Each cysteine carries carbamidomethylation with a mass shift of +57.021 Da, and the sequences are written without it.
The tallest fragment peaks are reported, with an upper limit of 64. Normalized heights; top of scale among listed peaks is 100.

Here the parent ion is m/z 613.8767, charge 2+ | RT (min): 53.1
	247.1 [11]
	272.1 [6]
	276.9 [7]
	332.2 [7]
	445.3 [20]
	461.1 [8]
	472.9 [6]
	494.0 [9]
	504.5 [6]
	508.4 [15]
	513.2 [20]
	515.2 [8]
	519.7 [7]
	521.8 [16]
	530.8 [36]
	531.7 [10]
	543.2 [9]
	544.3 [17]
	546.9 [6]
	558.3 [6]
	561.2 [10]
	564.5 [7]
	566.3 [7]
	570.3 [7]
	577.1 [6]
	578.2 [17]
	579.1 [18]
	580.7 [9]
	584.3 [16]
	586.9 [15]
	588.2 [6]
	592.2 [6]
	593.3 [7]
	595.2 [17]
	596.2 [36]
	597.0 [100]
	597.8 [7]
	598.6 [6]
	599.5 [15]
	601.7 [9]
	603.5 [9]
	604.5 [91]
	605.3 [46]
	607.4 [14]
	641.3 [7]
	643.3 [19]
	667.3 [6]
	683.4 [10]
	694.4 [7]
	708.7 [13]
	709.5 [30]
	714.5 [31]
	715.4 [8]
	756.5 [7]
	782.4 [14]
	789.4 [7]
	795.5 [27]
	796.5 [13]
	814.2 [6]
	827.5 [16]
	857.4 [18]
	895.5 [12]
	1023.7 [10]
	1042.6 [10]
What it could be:
1) LASQIAVVLQGK, probability 99%
Chemical formula: C55H99N15O16; Monoisotopic mass: 1225.7394 Da; Precursor mass error: -0.5 ppm; Explained intensity: 34%; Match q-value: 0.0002; Neutral mass: 1225.739 Da; Stretches of unproven order: L1-A2, G11-K12
Labelled peaks:
	247.1 [11] = none
	272.1 [6] = b3
	276.9 [7] = none
	332.2 [7] = y3
	445.3 [20] = y4
	461.1 [8] = none
	472.9 [6] = none
	494.0 [9] = none
	504.5 [6] = none
	508.4 [15] = none
	513.2 [20] = b5
	515.2 [8] = none
	519.7 [7] = none
	521.8 [16] = y10^2
	530.8 [36] = none
	531.7 [10] = none
	543.2 [9] = none
	544.3 [17] = y5
	546.9 [6] = none
	558.3 [6] = none
	561.2 [10] = none
	564.5 [7] = none
	566.3 [7] = b6-H2O
	570.3 [7] = none
	577.1 [6] = none
	578.2 [17] = none
	579.1 [18] = none
	580.7 [9] = none
	584.3 [16] = b6
	586.9 [15] = none
	588.2 [6] = none
	592.2 [6] = none
	593.3 [7] = none
	595.2 [17] = none
	596.2 [36] = none
	597.0 [100] = none
	597.8 [7] = none
	598.6 [6] = none
	599.5 [15] = none
	601.7 [9] = none
	603.5 [9] = none
	604.5 [91] = p-H2O^2
	605.3 [46] = none
	607.4 [14] = none
	641.3 [7] = none
	643.3 [19] = y6
	667.3 [6] = none
	683.4 [10] = b7
	694.4 [7] = none
	708.7 [13] = none
	709.5 [30] = none
	714.5 [31] = y7
	715.4 [8] = y7 13C
	756.5 [7] = none
	782.4 [14] = b8
	789.4 [7] = none
	795.5 [27] = none
	796.5 [13] = none
	814.2 [6] = none
	827.5 [16] = y8
	857.4 [18] = none
	895.5 [12] = b9
	1023.7 [10] = b10
	1042.6 [10] = y10

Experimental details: Protease: trypsin. Fragmentation type: CID. Fragments were measured at unit resolution, so match them within 0.5 m/z.